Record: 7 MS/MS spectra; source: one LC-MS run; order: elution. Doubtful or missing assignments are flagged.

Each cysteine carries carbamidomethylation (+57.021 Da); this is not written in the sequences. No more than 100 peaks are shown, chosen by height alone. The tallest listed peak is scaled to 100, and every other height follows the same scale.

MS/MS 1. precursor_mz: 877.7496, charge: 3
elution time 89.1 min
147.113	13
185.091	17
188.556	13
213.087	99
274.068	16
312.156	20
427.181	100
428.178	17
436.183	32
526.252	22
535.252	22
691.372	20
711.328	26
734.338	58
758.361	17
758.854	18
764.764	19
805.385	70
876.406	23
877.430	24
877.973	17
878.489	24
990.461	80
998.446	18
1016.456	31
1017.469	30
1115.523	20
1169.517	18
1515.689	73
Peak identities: 147.113: y_1, 185.091: int. PD-CO, 213.087: int. PD, 312.156: int. VPD, 427.181: int. PDVD, 436.183: y_3, 535.252: y_4, 734.338: y_6, 758.361: y_14(2+), 805.385: y_7, 990.461: y_9, 998.446: b_10-H2O, 1016.456: b_10, 1115.523: b_11, 1515.689: y_14
Ranked matches:
  TSNQTLDGQAVPDVDVNAAAQVCEK at M+1 (good)
Observed mass: 2630.227 Da (M+1 peak)

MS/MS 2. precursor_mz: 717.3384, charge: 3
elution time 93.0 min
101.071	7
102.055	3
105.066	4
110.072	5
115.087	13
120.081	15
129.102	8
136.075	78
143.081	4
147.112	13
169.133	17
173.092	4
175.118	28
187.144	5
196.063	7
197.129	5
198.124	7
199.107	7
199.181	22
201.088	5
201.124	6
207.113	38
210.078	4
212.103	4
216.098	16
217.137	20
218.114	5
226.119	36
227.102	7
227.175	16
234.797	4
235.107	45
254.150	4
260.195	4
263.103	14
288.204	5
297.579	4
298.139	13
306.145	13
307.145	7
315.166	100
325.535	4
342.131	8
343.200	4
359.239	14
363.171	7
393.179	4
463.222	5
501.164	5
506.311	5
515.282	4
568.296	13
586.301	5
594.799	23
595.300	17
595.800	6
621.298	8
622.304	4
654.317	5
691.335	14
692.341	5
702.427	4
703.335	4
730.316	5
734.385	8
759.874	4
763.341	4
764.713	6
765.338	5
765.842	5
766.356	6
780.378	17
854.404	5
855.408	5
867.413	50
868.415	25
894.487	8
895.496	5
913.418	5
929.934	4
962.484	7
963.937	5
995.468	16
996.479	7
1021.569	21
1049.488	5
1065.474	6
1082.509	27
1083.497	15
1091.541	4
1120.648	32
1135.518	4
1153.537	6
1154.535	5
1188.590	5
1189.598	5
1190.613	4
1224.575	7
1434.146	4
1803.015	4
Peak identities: 101.071: imm. Q, 120.081: imm. F, 136.075: imm. Y, 175.118: y_1, 207.113: a_2, 235.107: b_2, 288.204: y_2, 306.145: b_3, 343.200: int. AASL, 359.239: y_3, 393.179: b_4, 506.311: y_4, 691.335: b_7, 692.341: b_7 iso1, 780.378: y_6, 854.404: b_8, 855.408: b_8 iso1, 867.413: y_7, 868.415: y_7 iso1, 995.468: y_8, 996.479: y_8 iso1, 1049.488: b_11-H2O, 1065.474: y_9-NH3, 1082.509: y_9, 1135.518: y_10-H2O, 1153.537: y_10, 1154.535: y_10 iso1, 1224.575: y_11
Ranked matches:
  YAASLGQYAAASQSCNFALR at M+1 (firm)
Observed mass: 2148.993 Da (M+1 peak)

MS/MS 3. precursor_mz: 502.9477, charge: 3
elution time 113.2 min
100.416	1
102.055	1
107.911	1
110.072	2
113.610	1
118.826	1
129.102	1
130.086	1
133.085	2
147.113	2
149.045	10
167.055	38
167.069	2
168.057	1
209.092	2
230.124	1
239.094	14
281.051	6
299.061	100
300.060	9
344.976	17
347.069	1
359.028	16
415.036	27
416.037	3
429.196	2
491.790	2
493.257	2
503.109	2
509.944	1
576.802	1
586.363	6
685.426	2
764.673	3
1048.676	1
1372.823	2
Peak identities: 102.055: imm. E, 129.102: y_1-H2O, 130.086: y_1-NH3, 147.113: y_1, 493.257: b_9(2+)
Ranked matches:
  KMAAFPLEPRFAK at M+1 (speculative)
Observed mass: 1505.821 Da (M+1 peak)

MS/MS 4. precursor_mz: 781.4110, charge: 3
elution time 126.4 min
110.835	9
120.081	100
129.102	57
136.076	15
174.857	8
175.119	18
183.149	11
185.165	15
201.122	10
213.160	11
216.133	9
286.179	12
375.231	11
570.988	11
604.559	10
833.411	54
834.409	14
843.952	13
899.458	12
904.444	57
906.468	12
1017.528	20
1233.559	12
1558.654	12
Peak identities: 120.081: imm. F, 175.119: y_1, 201.122: int. LS, 216.133: int. SK, 375.231: y_3, 833.411: y_7, 834.409: y_7 iso1, 904.444: y_8, 906.468: b_8, 1017.528: y_9
Ranked matches:
  VSKPFEAFLSFALANTQDTVR at M+1 (good)
Observed mass: 2341.211 Da (M+1 peak)

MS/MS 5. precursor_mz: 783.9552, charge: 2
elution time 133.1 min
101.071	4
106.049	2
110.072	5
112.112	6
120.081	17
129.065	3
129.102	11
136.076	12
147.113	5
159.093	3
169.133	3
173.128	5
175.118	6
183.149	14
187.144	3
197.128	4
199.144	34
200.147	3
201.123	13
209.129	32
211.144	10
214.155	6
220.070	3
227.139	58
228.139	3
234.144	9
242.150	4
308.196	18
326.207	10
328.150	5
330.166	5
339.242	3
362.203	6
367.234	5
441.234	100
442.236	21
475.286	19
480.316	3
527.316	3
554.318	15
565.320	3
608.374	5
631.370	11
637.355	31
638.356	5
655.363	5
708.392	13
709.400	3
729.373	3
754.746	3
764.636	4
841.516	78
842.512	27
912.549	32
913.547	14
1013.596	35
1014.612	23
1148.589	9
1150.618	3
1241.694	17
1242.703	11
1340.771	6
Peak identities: 101.071: imm. Q, 112.112: a_1, 129.102: y_1-H2O, 147.113: y_1, 183.149: int. PL-CO, 199.144: a_2, 200.147: a_2 iso1, 209.129: b_2-H2O, 211.144: int. PL, 214.155: int. LQ-CO, 227.139: b_2, 234.144: y_2, 242.150: int. LQ, 308.196: b_3-H2O, 326.207: b_3, 330.166: int. DLT, 362.203: y_3, 367.234: int. PLGV, 441.234: b_4, 442.236: b_4 iso1, 475.286: y_4, 480.316: int. PLGVL, 554.318: b_5, 608.374: int. PLGVLQ, 631.370: y_6, 637.355: b_6-H2O, 638.356: b_6-H2O iso1, 655.363: b_6, 708.392: b_7-H2O, 709.400: b_7-H2O iso1, 841.516: y_8, 842.512: y_8 iso1, 912.549: y_9, 913.547: y_9 iso1, 1013.596: y_10, 1241.694: y_12, 1242.703: y_12 iso1, 1340.771: y_13
Ranked matches:
  [+26.0157]-LSVDLTAPLGVLQSK (good)
Precursor mass error: -4.5 ppm
Observed mass: 1565.896 Da

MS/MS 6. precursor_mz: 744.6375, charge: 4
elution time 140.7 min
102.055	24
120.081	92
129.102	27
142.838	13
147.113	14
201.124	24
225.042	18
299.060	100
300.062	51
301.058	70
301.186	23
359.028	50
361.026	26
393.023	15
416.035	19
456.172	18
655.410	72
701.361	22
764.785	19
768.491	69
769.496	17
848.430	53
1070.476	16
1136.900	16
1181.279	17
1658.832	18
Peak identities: 102.055: imm. E, 120.081: imm. F, 129.102: y_1-H2O, 147.113: y_1, 301.186: y_3, 456.172: int. PEND, 655.410: y_6, 701.361: b_6, 768.491: y_7, 769.496: y_7 iso1, 848.430: b_7
Ranked matches:
  KLGLCEFPENDQFSN[+0.9840]LEALLIQIGPK at M+1 (speculative)
  KLGLCEFPENDQFSNLEALLIQIGPK at M+2 (speculative)
  KLGLCEFPEN[+0.9840]DQFSNLEALLIQIGPK at M+1 (speculative)
A deamidated peptide is hard to tell from a heavier isotope of the unmodified one.
Observed mass: 2974.521 Da (M+1 peak)

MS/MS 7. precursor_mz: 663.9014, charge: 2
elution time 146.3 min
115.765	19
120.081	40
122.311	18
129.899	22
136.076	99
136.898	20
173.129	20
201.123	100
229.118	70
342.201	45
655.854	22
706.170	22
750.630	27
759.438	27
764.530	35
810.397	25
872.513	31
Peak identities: none
Ranked matches: unidentified
Observed mass: 1325.788 Da

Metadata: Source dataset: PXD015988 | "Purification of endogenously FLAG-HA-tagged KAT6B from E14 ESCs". Taxon: Mus musculus. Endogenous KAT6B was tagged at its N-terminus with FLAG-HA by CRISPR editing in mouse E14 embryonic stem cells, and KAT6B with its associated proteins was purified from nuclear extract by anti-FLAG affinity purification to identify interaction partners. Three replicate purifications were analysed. The sample: strain: E14 embryonic stem cells; material: nuclear extract; genotype: endogenous N-terminal FLAG-HA-tagged Kat6b; treatment: FLAG affinity purification, bait KAT6B; extract: anti-FLAG pull-down eluate, in-gel trypsin digest. Cleavage enzyme: trypsin. Acquired on Orbitrap Fusion Lumos with HCD.